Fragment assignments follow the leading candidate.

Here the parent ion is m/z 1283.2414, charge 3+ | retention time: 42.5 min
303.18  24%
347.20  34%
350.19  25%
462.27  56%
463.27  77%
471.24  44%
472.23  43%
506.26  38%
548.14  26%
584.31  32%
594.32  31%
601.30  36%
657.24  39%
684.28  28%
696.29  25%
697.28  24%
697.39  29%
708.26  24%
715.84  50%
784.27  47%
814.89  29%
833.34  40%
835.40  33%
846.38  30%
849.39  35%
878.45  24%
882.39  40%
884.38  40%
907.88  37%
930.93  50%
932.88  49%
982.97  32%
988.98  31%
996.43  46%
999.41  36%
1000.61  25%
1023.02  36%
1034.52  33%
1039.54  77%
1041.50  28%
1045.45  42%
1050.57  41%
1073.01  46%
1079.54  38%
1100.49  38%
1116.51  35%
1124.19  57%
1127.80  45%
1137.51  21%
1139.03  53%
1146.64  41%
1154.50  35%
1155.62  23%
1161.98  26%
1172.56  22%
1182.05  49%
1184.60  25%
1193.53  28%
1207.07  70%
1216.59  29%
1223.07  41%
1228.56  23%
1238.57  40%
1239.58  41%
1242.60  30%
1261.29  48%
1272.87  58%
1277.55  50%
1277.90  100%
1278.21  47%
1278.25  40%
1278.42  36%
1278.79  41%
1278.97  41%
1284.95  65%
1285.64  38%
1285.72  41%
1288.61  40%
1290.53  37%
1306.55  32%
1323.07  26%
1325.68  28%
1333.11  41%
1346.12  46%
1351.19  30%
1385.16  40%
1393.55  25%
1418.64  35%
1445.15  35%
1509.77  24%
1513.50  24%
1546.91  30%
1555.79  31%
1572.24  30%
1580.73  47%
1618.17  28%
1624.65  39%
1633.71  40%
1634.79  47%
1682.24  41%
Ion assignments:
462.27 → y4+
884.38 → y7+ +C[+57.0215]MM
471.24 → b4+
584.31 → b5+ +L
697.39 → b6+ +I
1039.54 → b9+ +NDI
715.84 → b12++ +M[+15.9949]ED
1323.07 → y22-NH3++
1277.55 → p-NH3+++
Possible sequences:
- RNEALINDIM[+15.9949]EDLDTNQDNQLSFEEC[+57.0215]MMLMAK (tentative)
Measured neutral mass: 3846.702 Da

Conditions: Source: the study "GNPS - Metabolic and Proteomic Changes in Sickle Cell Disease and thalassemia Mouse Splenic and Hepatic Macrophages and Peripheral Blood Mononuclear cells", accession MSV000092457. Derived from Mus musculus. Conditions of this sample: material: spleen macrophages; health: beta-thalassemia; genotype: Hbbth3/+ (heterozygous beta1/beta2 globin deletion). Proteolysis was carried out with trypsin. Recorded on timsTOF Pro 2.